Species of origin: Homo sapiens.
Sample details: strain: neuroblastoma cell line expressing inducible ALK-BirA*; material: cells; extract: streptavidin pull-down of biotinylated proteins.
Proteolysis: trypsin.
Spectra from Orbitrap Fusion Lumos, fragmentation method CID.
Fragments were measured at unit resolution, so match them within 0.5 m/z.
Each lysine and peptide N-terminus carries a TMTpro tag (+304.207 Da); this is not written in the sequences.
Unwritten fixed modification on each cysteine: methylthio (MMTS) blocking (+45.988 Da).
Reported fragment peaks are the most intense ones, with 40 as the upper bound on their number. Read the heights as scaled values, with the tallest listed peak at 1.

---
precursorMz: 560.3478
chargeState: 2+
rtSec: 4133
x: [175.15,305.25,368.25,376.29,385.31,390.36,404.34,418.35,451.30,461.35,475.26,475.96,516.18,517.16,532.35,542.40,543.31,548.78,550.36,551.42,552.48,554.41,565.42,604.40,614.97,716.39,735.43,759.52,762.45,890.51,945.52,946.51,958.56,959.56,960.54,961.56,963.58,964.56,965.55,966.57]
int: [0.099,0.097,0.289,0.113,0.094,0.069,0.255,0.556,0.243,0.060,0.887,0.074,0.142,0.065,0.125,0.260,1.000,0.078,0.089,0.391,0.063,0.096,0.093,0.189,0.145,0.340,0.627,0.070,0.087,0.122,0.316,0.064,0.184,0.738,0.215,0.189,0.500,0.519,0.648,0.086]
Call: VSLMPLR (90%)
Modified residues: only the fixed ones
Precursor error: +0.4 ppm
Intensity explained: 29%
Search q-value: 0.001
Precursor neutral mass: 1118.681 Da
Residues the ladder does not order: S2-L3, P5-L6
Ion assignments:
  175.15 y1+
  385.31 y3+
  516.18 y4+
  716.39 y6+
  404.34 b1+
  604.40 b3+
  735.43 b4+
  945.52 b6+
  368.25 y3-NH3+
  376.29 a1+
  551.42 precursor-H2O++
  517.16 y4+ 13C
  946.51 b6+ 13C